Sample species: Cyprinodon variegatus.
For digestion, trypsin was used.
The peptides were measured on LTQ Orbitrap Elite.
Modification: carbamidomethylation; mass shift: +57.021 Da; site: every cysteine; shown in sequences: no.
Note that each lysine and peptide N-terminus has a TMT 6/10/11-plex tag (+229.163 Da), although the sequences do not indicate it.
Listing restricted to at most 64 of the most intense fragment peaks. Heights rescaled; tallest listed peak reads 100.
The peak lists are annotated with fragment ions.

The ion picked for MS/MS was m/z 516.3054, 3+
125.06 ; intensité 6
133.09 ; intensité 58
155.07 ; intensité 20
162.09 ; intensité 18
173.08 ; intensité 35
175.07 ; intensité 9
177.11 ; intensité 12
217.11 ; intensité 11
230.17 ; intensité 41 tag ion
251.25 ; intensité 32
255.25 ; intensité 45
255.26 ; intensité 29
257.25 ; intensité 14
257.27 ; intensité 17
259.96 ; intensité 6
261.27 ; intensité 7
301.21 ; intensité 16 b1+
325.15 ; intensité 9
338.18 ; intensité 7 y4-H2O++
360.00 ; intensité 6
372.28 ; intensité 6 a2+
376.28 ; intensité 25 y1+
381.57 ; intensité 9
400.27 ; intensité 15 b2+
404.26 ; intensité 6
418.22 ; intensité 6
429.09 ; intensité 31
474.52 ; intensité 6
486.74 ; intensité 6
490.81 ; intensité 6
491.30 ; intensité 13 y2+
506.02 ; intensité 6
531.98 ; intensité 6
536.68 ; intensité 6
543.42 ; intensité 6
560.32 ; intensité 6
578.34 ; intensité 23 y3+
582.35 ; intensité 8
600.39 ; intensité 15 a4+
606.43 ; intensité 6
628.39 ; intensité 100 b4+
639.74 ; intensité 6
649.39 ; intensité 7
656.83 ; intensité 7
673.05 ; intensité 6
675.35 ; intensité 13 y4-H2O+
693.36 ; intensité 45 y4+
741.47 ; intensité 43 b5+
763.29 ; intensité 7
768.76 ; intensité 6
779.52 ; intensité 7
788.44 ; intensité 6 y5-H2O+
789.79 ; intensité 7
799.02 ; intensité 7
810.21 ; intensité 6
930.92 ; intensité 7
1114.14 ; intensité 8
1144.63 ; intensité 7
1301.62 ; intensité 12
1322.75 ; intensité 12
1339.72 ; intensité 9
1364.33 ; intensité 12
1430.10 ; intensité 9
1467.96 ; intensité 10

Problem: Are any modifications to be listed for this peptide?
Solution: No reportable modification.

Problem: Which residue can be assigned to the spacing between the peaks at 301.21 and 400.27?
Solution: Measured gap 99.06 versus residue mass 99.07: a match to valine (V).

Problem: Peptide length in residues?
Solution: Number of residues: 10.

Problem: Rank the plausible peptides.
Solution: AVDLLLDSDK (90%)